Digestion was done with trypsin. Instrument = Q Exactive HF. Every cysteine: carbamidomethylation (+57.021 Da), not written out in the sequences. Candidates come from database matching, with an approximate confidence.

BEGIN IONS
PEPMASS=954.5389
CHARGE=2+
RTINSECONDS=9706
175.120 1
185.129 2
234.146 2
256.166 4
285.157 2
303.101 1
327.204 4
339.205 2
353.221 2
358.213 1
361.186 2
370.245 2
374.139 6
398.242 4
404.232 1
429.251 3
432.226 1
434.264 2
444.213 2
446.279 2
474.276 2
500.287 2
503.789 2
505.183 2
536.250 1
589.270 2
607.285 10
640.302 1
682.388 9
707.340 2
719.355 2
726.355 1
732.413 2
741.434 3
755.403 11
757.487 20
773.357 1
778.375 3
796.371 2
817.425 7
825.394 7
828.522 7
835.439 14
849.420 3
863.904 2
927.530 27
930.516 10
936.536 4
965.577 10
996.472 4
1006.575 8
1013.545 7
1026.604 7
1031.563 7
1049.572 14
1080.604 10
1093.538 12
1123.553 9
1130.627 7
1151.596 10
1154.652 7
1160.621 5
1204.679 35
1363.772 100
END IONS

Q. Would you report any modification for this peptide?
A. Negative.

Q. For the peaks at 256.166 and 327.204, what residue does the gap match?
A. It works out to 71.038, which fits alanine (A) (residue mass 71.037).

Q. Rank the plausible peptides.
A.
1. ALAAAFPSVDHAPIITVSK: 0.99

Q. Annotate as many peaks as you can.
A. 234.146 y2 | 434.264 y4 | 757.487 y7 | 828.522 y8 | 965.577 y9 | 1080.604 y10 | 1363.772 y13 | 682.388 y13^2 | 185.129 b2 | 256.166 b3 | 327.204 b4 | 398.242 b5 | 1151.596 b12 | 370.245 a5 | 361.186 AAAF internal | 536.250 PSVDH internal | 607.285 PSVDHA internal

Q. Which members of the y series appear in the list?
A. y2, y4, y7, y8, y9, y10 and y13.

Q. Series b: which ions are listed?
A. b2, b3, b4, b5 and b12.

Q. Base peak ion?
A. It is y13 at m/z 1363.772: the last 13 residues (PSVDHAPIITVSK), charge 1+.

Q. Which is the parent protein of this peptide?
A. arginine--tRNA ligase (BN1205_008800, A0A0F7UU48, Toxoplasma gondii), residues 15 to 33 (not unique: other genes encoding it, 1).